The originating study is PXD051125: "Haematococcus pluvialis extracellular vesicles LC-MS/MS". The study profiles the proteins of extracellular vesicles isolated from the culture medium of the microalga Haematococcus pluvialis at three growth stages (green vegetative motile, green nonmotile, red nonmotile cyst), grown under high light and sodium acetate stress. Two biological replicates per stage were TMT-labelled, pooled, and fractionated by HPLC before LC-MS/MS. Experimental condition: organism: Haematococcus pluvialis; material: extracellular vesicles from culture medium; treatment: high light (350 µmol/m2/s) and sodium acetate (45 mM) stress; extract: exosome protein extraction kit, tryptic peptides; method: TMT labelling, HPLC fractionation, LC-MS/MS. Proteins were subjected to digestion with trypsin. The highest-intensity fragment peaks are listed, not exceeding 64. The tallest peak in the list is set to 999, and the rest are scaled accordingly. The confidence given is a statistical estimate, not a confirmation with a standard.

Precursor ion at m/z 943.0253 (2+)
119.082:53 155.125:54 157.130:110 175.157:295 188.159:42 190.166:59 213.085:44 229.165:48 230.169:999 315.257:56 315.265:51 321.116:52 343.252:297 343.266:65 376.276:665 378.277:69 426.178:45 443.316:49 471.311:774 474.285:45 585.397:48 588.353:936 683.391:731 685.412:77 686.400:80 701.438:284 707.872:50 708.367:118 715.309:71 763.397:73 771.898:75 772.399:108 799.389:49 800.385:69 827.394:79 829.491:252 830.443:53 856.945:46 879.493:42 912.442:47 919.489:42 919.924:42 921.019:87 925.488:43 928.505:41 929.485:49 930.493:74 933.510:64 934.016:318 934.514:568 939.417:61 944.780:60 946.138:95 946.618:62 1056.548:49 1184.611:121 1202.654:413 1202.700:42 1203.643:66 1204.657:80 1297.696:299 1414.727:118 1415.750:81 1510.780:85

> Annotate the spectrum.
mz,ion
213.09,int. PD
230.17,tag ion
315.26,a(1)
343.25,b(1)
376.28,y(1)
443.32,a(2)
471.31,b(2)
588.35,y(3)
683.39,b(4)
701.44,y(4)
707.87,y(11)++
763.40,y(12)-NH3++
771.90,y(12)++
772.40,y(12)++ isotope
829.49,y(5)
928.51,b(7)
934.02,parent-H2O++
934.51,parent-NH3++
1056.55,b(8)
1184.61,b(9)
1202.65,y(9)
1297.70,b(10)
1414.73,y(11)

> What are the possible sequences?
(tmt)-IQPDGSTQQLPDK(tmt)
Estimated confidence: 0.99
Other contenders: none found

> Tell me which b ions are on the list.
b1, b2, b4, b7, b8, b9 and b10.

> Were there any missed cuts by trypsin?
It has none.